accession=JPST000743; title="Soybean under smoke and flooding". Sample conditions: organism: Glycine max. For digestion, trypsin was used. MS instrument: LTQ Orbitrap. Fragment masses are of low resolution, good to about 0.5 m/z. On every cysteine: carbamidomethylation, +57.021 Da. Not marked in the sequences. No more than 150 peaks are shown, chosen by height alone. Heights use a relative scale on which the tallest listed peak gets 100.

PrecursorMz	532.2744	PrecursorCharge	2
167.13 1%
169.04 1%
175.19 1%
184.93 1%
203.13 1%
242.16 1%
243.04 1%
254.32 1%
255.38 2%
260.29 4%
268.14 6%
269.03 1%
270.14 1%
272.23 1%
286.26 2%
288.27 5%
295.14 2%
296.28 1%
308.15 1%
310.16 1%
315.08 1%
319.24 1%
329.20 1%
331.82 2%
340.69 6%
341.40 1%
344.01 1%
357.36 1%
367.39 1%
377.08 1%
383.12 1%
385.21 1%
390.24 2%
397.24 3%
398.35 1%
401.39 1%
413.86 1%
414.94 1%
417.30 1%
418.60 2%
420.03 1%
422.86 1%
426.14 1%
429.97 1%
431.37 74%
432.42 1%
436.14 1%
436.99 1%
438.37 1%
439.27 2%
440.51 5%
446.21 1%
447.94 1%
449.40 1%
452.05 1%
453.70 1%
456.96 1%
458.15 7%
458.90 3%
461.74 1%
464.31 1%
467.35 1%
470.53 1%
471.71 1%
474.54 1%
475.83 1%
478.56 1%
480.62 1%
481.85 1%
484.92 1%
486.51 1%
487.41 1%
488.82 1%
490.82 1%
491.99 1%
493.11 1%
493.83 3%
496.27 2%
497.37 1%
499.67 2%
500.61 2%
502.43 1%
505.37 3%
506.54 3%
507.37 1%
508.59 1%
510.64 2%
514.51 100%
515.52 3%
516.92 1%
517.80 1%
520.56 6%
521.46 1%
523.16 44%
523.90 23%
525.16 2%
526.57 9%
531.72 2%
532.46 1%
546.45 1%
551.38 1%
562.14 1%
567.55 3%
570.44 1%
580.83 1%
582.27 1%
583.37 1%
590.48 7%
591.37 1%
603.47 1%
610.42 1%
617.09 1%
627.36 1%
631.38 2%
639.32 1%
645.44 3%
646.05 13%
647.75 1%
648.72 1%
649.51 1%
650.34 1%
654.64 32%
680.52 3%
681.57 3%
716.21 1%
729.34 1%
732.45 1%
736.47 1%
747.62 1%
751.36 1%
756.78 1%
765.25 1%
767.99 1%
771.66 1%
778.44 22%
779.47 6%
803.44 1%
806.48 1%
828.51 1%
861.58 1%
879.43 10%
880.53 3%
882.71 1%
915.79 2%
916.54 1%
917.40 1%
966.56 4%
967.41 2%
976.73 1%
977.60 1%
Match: PSTPNAVSYK
Chance of being right: 99%
Next best: none found
Mods: none
Formula: C47H74N12O16
Error: -0.3 ppm
Bond coverage: 7 of 9
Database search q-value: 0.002
Precursor neutral mass: 1062.534 Da
Termini: one end was not made by the enzyme
Order not fixed by the main ion series: S8-K10
Peaks accounted for: y3 (397.24), y4 (496.27), y5 (567.55), y6 (681.57), y7 (778.44), y8 (879.43), y8++ (440.51), y9 (966.56), b3 (286.26), y8-H2O++ (431.37), b3-H2O (268.14), p-H2O++ (523.16), y7 isotope (779.47), y8 isotope (880.53), y9 isotope (967.41)